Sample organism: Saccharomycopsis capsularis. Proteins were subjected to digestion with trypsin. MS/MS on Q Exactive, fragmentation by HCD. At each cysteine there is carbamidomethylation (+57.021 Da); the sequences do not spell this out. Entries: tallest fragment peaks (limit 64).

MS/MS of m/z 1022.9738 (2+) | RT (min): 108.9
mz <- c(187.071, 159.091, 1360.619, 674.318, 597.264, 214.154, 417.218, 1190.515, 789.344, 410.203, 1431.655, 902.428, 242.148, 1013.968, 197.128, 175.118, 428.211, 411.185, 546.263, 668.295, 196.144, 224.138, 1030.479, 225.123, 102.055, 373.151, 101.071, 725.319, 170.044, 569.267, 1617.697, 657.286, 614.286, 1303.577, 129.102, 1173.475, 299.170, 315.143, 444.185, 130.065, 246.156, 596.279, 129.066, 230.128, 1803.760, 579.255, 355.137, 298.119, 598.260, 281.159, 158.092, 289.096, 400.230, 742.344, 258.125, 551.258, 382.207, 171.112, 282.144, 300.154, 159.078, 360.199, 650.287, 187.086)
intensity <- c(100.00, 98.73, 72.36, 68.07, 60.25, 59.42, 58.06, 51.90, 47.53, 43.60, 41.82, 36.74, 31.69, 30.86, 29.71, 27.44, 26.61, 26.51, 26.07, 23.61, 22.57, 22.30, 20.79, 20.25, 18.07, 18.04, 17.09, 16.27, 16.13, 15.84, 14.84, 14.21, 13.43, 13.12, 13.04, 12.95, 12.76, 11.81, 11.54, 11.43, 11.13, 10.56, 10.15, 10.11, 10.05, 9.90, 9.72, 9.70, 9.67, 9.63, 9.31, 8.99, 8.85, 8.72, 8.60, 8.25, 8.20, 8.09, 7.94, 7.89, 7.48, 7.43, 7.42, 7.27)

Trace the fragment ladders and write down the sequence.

In neutral form, the 2+ precursor at m/z 1022.9738 has a mass of 2043.933 Da.

From the C-terminus, the y series, with water plus one proton (19.018) as its origin:
y1 175.118: +156.100 = R
y2 246.156: +71.038 = A
y3 360.199: +114.043 = N
y4 417.218: +57.019 = G
y5 546.263: +129.045 = E
y6 674.318: +128.055 = Q
y7 789.344: +115.026 = D
y8 902.428: +113.084 = L/I
y9 1030.479: +128.051 = Q
y10 1190.515: +160.036 = C(+57.02)
y12 1360.619: +170.104 = a gap that fits A + V, or G + L/I (order open)
y13 1431.655: +71.036 = A
The gap from the last y ion to the whole peptide (MH+) is 613.29, which corresponds to a gap (residues unknown)

b-ion series, N-terminus onward, starting at 1.007 (a proton):
b2 242.148: +241.141 = a gap that fits L/I + Q (order open)
b3 299.170: +57.022 = G
b4 428.211: +129.041 = E
b5 614.286: +186.075 = W
b(n) 742.344: +128.058 = a gap that fits Q, or A + G (order open)

The complement of y 1360.619 lies 57.02 from b 742.344: G
The complement of y 1190.515 lies 113.09 from b 742.344: L/I

Partial sequence: {241.141}GEWAGLCQLDQEGNAR. L is written for L/I.

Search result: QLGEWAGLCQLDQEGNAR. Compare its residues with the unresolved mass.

QL accounts for the 241.141 gap (calc. 241.143).
Peptide mass: 2043.943 Da (calculated).

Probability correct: 0.99
Assignments:
a1+ 101.071
immonium E 102.055
internal AG 129.066
y1-NH3+ 158.092
immonium W 159.091
internal LG 171.112
y1+ 175.118
internal GE 187.071
a2+ 214.154
b2-H2O+ 224.138
b2-NH3+ 225.123
b2+ 242.148
y2+ 246.156
b3-H2O+ 281.159
b3-NH3+ 282.144
internal CQ 289.096
b3+ 299.170
internal LGE 300.154
internal WAG 315.143
internal GEW-H2O 355.137
y3+ 360.199
internal GEW 373.151
b4-H2O+ 410.203
b4-NH3+ 411.185
y4+ 417.218
b4+ 428.211
internal GEWA 444.185
y5+ 546.263
b5-H2O+ 596.279
b5-NH3+ 597.264
b5+ 614.286
y6-NH3+ 657.286
b6-NH3+ 668.295
y6+ 674.318
b7-NH3+ 725.319
b7+ 742.344
y7+ 789.344
y8+ 902.428
parent-H2O++ 1013.968
y9+ 1030.479
y10+ 1190.515
y12+ 1360.619
y13+ 1431.655